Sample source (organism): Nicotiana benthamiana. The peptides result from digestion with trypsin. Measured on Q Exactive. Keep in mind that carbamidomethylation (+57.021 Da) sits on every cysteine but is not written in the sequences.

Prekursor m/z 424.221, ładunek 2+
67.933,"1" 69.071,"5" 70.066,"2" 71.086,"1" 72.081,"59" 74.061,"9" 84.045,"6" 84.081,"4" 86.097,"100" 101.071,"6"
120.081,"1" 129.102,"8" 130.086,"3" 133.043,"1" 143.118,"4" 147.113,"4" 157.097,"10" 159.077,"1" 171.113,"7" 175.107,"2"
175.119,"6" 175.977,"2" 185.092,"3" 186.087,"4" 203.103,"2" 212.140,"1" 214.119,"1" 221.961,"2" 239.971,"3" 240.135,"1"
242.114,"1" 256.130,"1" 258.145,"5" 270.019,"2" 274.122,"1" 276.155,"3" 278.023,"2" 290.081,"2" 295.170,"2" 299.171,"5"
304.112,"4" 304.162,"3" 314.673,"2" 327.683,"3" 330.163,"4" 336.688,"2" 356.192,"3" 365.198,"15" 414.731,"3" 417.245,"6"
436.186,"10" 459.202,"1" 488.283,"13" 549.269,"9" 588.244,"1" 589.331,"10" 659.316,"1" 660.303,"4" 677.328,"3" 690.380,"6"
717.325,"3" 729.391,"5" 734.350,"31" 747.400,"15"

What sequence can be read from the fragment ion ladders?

Precursor m/z 424.221 at 2+ works out to 846.427 Da neutral mass.

y ladder, starting at 19.018 for water plus a proton, read from the C-terminus:
y1 147.113: +128.095 = K
y2 276.155: +129.042 = E
y3 436.186: +160.031 = C(+57.02)
y4 549.269: +113.083 = L/I
y5 677.328: +128.059 = Q
y6 734.350: +57.022 = G
Gap between the last y ion and the whole peptide (MH+): 113.08 = L/I

Series: b; read from: N-terminus; start: a proton (1.007):
b2 171.113: +170.106 = tentatively A + V, or G + L/I, order unknown
b3 299.171: +128.058 = Q

IGQLCEK matches; calculated mass 846.427 Da. Telling L from I takes more than these masses.

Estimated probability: 99%
Labelled peaks: 147.113 y1 | 276.155 y2 | 436.186 y3 | 549.269 y4 | 677.328 y5 | 734.350 y6 | 171.113 b2 | 299.171 b3 | 129.102 y1-H2O | 130.086 y1-NH3 | 258.145 y2-H2O | 659.316 y5-H2O | 660.303 y5-NH3 | 330.163 y5-H2O²⁺ | 717.325 y6-NH3 | 143.118 a2 | 186.087 internal GQ | 274.122 internal LC | 290.081 internal CE | 459.202 internal GQLC | 84.045 imm E-H2O | 84.081 imm K-NH3 | 86.097 imm L/I | 101.071 imm Q | 133.043 imm C(cam)
Apparently also in the isolation window: VGTTAIER/2 at m/z 423.74, with 157.097 b2 | 175.119 y1 | 304.162 y2 | 417.245 y3 | 488.283 y4 | 589.331 y5 | 690.380 y6 | 747.400 y7